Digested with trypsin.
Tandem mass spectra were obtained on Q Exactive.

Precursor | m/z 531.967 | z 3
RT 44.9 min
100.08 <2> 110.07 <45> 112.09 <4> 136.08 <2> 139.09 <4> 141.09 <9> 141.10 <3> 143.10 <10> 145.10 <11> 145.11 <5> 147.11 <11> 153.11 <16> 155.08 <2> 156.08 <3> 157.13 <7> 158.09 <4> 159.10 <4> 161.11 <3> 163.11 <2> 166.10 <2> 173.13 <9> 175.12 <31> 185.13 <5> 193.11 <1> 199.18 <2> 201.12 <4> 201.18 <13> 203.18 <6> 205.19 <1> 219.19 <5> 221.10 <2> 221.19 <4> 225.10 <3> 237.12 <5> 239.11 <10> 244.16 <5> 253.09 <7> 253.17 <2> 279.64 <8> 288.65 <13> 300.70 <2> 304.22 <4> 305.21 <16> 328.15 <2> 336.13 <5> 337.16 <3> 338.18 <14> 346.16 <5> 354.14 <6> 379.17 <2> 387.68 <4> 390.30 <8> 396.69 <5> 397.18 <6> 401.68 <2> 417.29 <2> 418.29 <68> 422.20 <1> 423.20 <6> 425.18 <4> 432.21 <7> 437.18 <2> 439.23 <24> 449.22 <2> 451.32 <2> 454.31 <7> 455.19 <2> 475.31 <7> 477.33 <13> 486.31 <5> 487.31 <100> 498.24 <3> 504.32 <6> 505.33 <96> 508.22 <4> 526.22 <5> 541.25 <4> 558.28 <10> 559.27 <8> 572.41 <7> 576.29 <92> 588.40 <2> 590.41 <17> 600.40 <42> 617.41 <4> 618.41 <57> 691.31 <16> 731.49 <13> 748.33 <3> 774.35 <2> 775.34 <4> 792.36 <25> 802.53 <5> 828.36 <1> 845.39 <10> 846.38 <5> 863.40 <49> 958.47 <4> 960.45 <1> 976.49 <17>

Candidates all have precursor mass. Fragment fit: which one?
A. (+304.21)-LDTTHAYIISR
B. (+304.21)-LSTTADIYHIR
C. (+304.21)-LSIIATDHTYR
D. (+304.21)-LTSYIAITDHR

Answer: C, (+304.21)-LSIIATDHTYR. Matches among the b and y ions: 2 for A, 3 for B, 17 for C and 2 for D.

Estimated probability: 99%
What each peak is: 175.12 y1; 338.18 y2; 439.23 y3; 576.29 y4; 288.65 y4++; 691.31 y5; 346.16 y5++; 792.36 y6; 396.69 y6++; 863.40 y7; 432.21 y7++; 976.49 y8; 418.29 b1; 505.33 b2; 618.41 b3; 731.49 b4; 802.53 b5; 158.09 y1-NH3; 422.20 y3-NH3; 558.28 y4-H2O; 559.27 y4-NH3; 279.64 y4-H2O++; 337.16 y5-H2O++; 774.35 y6-H2O; 775.34 y6-NH3; 387.68 y6-H2O++; 845.39 y7-H2O; 846.38 y7-NH3; 423.20 y7-H2O++; 958.47 y8-H2O; 487.31 b2-H2O; 600.40 b3-H2O; 390.30 a1; 477.33 a2; 590.41 a3; 157.13 IA-CO internal; 173.13 SI-CO internal; 185.13 IA internal; 201.12 SI internal; 221.10 HT-H2O internal; 225.10 DH-CO internal; 239.11 HT internal; 253.09 DH internal; 336.13 TDH-H2O internal; 354.14 TDH internal; 425.18 ATDH internal; 455.19 TDHT internal; 110.07 immonium H; 112.09 immonium R-NH3; 136.08 immonium Y